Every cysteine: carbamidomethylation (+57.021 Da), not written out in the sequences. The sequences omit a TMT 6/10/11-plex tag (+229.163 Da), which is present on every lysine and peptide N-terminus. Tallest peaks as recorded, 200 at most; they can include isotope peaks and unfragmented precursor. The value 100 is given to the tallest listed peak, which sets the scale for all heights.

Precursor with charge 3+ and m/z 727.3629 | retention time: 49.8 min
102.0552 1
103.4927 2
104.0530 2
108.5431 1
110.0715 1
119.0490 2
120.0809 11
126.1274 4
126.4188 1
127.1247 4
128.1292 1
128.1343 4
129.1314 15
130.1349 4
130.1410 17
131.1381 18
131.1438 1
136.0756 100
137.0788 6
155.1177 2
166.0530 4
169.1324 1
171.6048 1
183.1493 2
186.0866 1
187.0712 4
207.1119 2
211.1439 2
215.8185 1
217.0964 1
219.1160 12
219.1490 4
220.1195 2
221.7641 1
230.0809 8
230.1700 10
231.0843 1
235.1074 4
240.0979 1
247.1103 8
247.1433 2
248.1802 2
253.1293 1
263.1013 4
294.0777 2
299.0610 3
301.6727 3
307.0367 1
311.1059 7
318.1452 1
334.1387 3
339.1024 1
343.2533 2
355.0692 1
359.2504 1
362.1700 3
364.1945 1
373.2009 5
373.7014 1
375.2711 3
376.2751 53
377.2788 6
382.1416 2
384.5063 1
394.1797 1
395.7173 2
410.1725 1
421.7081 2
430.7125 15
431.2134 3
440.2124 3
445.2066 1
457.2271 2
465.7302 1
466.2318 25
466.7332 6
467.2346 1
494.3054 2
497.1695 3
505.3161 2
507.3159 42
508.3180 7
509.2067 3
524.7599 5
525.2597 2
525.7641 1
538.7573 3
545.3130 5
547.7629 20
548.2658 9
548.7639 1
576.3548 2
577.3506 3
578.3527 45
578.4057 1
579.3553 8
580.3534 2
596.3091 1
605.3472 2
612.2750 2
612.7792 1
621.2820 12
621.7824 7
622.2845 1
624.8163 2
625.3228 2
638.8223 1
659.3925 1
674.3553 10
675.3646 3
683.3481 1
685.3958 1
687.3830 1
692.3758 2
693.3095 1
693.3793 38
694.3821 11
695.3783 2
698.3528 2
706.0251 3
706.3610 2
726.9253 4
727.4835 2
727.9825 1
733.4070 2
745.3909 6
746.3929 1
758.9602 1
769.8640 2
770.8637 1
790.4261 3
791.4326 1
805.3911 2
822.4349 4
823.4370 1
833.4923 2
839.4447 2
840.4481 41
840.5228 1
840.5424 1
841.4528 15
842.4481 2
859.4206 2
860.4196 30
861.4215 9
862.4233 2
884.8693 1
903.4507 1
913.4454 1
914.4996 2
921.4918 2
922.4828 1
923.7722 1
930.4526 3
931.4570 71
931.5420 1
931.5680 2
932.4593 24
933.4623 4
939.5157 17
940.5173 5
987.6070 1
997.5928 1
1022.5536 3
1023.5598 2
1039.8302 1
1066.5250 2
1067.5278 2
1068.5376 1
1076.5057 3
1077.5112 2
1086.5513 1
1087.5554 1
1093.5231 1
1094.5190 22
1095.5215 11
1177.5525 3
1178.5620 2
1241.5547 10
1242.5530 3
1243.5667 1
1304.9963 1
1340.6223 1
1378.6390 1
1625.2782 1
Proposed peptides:
1) LSDEADAYM[Oxidation]VFDAMK, 99%
PTMs: oxidation on M9
Elemental formula: C90[13C]8H152N18[15N]2O31S2
Calculated monoisotopic mass: 2179.0583 Da
Precursor mass error: +3.9 ppm
Share of listed intensity explained: 75%
Backbone bonds with an ion: 13 of 14
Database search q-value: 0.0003
Observed mass: 2179.067 Da
Matched peaks: 102.0552 is immonium E | 104.0530 is immonium M | 120.0809 is immonium F | 126.1274 is tag reporter | 127.1247 is tag reporter | 128.1292 is tag reporter | 128.1343 is tag reporter | 129.1314 is tag reporter | 130.1349 is tag reporter | 130.1410 is tag reporter | 131.1381 is tag reporter | 131.1438 is tag reporter | 136.0756 is immonium Y | 137.0788 is immonium Y 13C | 187.0712 is internal-AD | 207.1119 is internal-AY-CO | 219.1160 is internal-M[Oxidation]V-CO | 219.1490 is internal-VF-CO | 220.1195 is internal-M[Oxidation]V-CO 13C | 230.1700 is whole tag | 235.1074 is internal-AY | 247.1103 is internal-M[Oxidation]V | 247.1433 is internal-VF | 263.1013 is internal-FD | 311.1059 is internal-YM[Oxidation] | 334.1387 is internal-FDA | 343.2533 is b1 | 359.2504 is y1-NH3 | 362.1700 is internal-VFD | 376.2751 is y1 | 377.2788 is y1 13C | 382.1416 is internal-AYM[Oxidation] | 394.1797 is internal-M[Oxidation]VF | 410.1725 is internal-YM[Oxidation]V | 497.1695 is internal-DAYM[Oxidation] | 507.3159 is y2 | 508.3180 is y2 13C | 509.2067 is internal-M[Oxidation]VFD | 545.3130 is b3 | 578.3527 is y3 | 579.3553 is y3 13C | 580.3534 is y3 13C2 | 674.3553 is b4 | 675.3646 is y4-H2O | 693.3793 is y4 | 694.3821 is y4 13C | 706.0251 is parent-CH4SO 3+ | 706.3610 is parent-CH4SO 3+ 13C | 745.3909 is b5 | 746.3929 is b5 13C | 822.4349 is y5-H2O | 823.4370 is y5-H2O 13C | 840.4481 is y5 | 841.4528 is y5 13C | 860.4196 is b6 | 861.4215 is b6 13C | 862.4233 is b6 13C2 | 913.4454 is b7-H2O | 922.4828 is y6-NH3 | 931.4570 is b7 | 932.4593 is b7 13C | 933.4623 is b7 13C2 | 939.5157 is y6 | 940.5173 is y6 13C | 1022.5536 is y7-CH4SO | 1023.5598 is y7-CH4SO 13C | 1066.5250 is a8 | 1067.5278 is a8 13C | 1068.5376 is a8 13C2 | 1076.5057 is b8-H2O | 1077.5112 is b8-H2O 13C | 1086.5513 is y7 | 1087.5554 is y7 13C | 1094.5190 is b8 | 1095.5215 is b8 13C | 1177.5525 is b9-CH4SO | 1178.5620 is b9-CH4SO 13C | 1241.5547 is b9 | 1242.5530 is b9 13C | 1243.5667 is b9 13C2 | 1340.6223 is b10

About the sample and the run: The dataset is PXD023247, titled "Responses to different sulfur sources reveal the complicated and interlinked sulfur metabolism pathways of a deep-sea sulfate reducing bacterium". The biological material was derived from Oceanidesulfovibrio marinus. A sulfate-reducing bacterium isolated from deep-sea cold seep sediment was grown in sulfate-reducing medium with different added sulfur sources (sulfate, thiosulfate, sulfite, sulfide) or incubated in situ at a cold seep versus the laboratory, and its proteome was compared by TMT-labelled quantitative proteomics. The runs are high-pH reverse-phase fractions of a pooled TMT-labelled peptide mixture. The sample: run type: fraction series; strain: CS1; material: cells. enzyme=trypsin. Fragmentation by HCD; spectra measured on Q Exactive Plus.